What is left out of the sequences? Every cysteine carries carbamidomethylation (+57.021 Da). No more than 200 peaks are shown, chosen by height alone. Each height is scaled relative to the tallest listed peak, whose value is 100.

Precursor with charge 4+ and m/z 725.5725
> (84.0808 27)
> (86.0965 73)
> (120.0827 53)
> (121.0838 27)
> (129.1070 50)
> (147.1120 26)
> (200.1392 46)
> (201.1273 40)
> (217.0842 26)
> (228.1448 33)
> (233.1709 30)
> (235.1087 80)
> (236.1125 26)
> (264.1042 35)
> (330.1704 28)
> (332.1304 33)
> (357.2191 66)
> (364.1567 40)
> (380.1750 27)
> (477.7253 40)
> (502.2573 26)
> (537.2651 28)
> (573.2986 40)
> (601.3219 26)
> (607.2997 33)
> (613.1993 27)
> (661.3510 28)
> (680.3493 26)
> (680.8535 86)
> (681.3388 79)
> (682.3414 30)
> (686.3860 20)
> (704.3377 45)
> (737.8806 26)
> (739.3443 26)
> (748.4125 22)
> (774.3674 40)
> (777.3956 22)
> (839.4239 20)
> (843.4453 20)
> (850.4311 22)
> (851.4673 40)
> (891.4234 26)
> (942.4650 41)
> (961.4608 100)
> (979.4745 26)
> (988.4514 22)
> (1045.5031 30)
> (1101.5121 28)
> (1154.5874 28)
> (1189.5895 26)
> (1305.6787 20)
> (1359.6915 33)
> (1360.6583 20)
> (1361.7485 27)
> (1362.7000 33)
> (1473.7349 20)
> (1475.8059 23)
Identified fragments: 147.11 = y(1) +K, 1189.59 = y(10), 774.37 = y(13) 2+ +PCT, 84.08 = Imm-K-NH3, 86.10 = Imm-L/I
Best hit: SQCCSSLGAAWGSPCTLCQVDPICGK, low, 60%
Neutral mass: 2898.261 Da

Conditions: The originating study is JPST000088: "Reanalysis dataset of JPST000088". The sample is from Homo sapiens. Digested with trypsin. Instrument for these spectra: TripleTOF 5600.